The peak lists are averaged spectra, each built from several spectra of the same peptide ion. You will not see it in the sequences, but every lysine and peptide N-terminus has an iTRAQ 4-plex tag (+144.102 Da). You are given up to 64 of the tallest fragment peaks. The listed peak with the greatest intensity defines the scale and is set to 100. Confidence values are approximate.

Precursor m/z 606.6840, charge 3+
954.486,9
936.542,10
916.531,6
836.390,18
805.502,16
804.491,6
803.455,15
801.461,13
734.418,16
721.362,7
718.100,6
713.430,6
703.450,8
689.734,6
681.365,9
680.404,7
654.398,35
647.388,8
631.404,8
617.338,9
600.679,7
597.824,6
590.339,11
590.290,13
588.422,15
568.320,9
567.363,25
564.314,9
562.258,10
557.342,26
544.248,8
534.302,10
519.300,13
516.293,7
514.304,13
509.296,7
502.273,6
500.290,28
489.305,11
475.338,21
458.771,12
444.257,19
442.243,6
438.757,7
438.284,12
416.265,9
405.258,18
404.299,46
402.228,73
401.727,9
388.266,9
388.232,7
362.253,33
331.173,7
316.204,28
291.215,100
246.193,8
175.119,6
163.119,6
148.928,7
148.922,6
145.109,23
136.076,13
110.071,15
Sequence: KVDGDLTFSYIK, probability 99%
Chemical formula: C76[13C]9H136N17[15N]3O23
Cleavages seen: 8 of 11
Stretches of unproven order: K1-D3, G4-D5
Labelled peaks:
immonium Y	136.076
whole tag	145.109
y1	291.215
b3++	316.204
b5++	402.228
y2	404.299
b6++	458.771
b7-H2O++	500.290
b7++	509.296
y3	567.363
p-H2O+++	600.679
b9-H2O++	617.338
b3	631.404
y4	654.398
y5	801.461
b5	803.455
b6	916.531

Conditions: organism=Plasmodium falciparum. Which fragmentation method? HCD.